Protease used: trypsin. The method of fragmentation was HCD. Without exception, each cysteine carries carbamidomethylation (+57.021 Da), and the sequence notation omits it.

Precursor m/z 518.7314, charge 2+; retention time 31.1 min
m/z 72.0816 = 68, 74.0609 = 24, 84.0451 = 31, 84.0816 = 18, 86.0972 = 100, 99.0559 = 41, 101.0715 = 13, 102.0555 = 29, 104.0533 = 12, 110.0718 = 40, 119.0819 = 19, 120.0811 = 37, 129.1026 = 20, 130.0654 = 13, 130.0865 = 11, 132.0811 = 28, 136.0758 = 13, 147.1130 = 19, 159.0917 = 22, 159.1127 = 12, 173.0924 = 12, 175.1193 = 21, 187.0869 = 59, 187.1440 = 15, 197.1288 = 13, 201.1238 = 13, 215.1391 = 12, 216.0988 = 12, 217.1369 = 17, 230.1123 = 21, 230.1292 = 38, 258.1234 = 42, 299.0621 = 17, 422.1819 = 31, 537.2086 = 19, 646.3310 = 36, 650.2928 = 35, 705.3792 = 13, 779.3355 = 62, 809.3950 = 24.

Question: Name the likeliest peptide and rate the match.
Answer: AWELDSCR
Assignment confidence: confident

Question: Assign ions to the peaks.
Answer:
84.0451 immonium E-H2O
86.0972 immonium L/I
102.0555 immonium E
159.0917 immonium W
175.1193 y1
230.1292 a2
258.1234 b2
422.1819 y3
537.2086 y4
650.2928 y5
779.3355 y6